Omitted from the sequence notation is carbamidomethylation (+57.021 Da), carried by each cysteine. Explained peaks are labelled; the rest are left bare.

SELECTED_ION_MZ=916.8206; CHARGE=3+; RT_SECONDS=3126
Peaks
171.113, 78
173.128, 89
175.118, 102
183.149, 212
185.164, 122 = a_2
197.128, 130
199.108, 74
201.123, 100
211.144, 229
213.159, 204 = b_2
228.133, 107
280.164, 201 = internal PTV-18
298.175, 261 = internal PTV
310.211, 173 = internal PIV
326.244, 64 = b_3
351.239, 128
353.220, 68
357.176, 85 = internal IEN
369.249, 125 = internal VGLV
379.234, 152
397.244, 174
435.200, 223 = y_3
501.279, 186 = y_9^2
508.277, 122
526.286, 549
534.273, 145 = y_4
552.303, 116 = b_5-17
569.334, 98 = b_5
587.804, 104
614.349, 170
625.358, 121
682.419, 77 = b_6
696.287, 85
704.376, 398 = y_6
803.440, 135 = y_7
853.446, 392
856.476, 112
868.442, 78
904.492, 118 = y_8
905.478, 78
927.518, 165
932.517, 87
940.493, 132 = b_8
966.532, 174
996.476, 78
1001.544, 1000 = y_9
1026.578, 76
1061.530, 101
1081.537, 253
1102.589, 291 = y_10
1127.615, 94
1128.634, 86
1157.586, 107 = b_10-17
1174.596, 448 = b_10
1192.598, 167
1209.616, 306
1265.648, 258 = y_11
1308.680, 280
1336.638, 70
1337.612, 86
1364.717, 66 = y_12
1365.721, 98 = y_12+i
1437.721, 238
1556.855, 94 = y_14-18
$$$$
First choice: VLIENIEEYAPIVYTPTVGLVCQK
Assignment confidence: 99%
Mods: only the fixed ones | Molecular formula: C126H202N28O38S | Calculated monoisotopic mass: 2747.4456 Da | Share of listed intensity explained: 48% | Bond coverage: 15 of 23 | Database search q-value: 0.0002 | Neutral mass: 2747.440 Da | Stretches of unproven order: V1-L2, E4-N5, Y9-A10, P11-I12, G19-L20, C22-K24

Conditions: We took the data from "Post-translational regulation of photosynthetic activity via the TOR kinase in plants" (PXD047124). The sample was sourced from Nicotiana benthamiana. Experimental condition: material: leaf; treatment: biotin labelling; time: 30 min; extract: streptavidin enrichment of biotinylated proteins. Protein digestion was performed with trypsin. The measurements used Q Exactive as the mass spectrometer and HCD for fragmentation.